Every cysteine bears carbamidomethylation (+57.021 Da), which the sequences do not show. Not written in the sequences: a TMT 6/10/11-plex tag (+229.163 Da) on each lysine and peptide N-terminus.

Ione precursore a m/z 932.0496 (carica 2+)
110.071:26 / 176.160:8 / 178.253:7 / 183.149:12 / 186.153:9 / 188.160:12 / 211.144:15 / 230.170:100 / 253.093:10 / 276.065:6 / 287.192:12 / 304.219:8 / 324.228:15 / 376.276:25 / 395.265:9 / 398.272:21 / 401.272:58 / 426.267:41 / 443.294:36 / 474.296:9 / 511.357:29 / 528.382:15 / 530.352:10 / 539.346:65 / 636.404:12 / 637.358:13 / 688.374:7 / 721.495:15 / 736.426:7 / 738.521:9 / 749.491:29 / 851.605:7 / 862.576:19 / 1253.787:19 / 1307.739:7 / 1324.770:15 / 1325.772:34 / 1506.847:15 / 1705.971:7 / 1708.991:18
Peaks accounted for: 376.276 (y1 +K) | 539.346 (y2 +Y) | 1307.739 (y9) | 287.192 (b1 +G) | 443.294 (b2 +R) | 1324.770 (b10) | 426.267 (b2-NH3) | 636.404 (b4-NH3) | 749.491 (b5-NH3) | 862.576 (b6-NH3) | 528.382 (a3) | 324.228 (internal LPL) | 395.265 (internal PLLA) | 230.170 (intact tag)
Peptide call: GRLPLLAVCDYK
P(correct): 90%
Modified residues: only the fixed ones
Intensity explained: 51%
Cleavages seen: 5 of 11
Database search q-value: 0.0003
Source protein: Plectin (PLEC, Q15149)
Location: 942-953
Protein's organism: Homo sapiens
Precursor neutral mass: 1862.085 Da

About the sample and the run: Sampled organism(s): Homo sapiens. Conditions of this sample: material: secretome (cell culture supernatant). enzyme=trypsin. Spectrometer: Q Exactive.